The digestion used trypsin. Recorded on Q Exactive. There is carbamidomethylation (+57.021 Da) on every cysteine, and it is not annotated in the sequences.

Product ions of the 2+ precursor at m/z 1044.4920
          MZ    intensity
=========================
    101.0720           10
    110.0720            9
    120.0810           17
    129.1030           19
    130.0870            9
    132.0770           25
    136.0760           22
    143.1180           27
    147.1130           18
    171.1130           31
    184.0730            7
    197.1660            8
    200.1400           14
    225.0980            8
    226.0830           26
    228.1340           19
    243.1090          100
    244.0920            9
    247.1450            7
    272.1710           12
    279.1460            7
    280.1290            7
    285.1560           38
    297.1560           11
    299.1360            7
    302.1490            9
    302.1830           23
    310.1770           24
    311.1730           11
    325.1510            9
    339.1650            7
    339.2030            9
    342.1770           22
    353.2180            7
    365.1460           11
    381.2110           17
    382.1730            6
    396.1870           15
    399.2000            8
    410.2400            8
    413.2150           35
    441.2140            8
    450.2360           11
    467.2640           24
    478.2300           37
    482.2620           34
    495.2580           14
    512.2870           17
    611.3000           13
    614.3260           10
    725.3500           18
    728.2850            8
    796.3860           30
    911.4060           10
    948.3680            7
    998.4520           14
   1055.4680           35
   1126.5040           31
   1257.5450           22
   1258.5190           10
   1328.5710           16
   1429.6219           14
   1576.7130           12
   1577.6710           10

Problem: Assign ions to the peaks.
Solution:
147.1130 y1
310.1770 y2
381.2110 y3
482.2620 y4
611.3000 y5
725.3500 y6
796.3860 y7
911.4060 y8
998.4520 y9
1055.4680 y10
1126.5040 y11
1257.5450 y12
1328.5710 y13
1429.6219 y14
1576.7130 y15
171.1130 b2
285.1560 b3
413.2150 b4
512.2870 b5
129.1030 y1-H2O
130.0870 y1-NH3
396.1870 b4-NH3
495.2580 b5-NH3
143.1180 a2
200.1400 int(LN-CO)
226.0830 int(NE-H2O)
228.1340 int(LN)
243.1090 int(NQ)
244.0920 int(NE)
247.1450 int(VF)
342.1770 int(NQV)
101.0720 imm. Q
120.0810 imm. F
136.0760 imm. Y

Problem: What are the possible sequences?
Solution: GLNQVFTAMAGSDANETAYK
Reliability: 99%
Lower-ranked matches: -